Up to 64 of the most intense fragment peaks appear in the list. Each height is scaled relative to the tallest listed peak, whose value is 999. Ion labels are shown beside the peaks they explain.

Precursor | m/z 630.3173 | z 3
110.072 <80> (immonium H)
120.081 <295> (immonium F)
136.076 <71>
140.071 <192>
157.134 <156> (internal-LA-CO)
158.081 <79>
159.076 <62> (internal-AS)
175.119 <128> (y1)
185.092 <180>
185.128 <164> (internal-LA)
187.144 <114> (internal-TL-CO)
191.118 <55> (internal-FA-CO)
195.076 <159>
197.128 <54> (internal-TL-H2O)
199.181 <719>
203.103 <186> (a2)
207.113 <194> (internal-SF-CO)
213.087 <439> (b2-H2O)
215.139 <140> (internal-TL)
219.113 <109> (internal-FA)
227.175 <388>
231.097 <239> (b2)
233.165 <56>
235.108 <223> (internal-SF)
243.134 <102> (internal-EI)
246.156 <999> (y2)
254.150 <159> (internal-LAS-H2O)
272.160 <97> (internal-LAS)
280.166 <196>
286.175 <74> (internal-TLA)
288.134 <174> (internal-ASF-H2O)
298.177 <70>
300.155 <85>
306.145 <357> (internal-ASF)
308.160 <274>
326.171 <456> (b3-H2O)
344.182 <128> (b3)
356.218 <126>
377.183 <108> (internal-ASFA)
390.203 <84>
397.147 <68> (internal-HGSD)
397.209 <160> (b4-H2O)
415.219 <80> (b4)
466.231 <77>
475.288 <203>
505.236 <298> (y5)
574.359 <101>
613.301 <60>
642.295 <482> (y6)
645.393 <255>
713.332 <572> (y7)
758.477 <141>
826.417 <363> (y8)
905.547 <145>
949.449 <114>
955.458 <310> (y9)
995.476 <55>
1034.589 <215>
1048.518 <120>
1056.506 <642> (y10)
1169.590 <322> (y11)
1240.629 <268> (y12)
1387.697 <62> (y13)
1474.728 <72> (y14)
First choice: ETLASFALTEIAHGSDAR
Reliability: confident, 99%
Mods: none
Chemical formula: C81H129N23O29
Theoretical neutral mass: 1887.9327 Da
Precursor error: -1.4 ppm
Cleavages seen: 14 of 17
Source protein: Acyl-coenzyme A oxidase (LOC118266912, A0A9R0D114)
Species: Spodoptera frugiperda
Measured neutral mass: 1887.930 Da
Residues the ladder does not order: E1-T2, G14-D16

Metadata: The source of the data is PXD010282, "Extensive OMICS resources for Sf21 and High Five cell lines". Species in the dataset: Spodoptera frugiperda and Trichoplusia ni. Experimental condition: strain: Sf21; material: cells; extract: tryptic peptides, high pH reversed-phase prefractionated; method: MaxQuant Andromeda peak list, HCD FTMS. Digested with trypsin. Processing: isotope clusters collapsed and converted to charge 1; other peaks left as measured.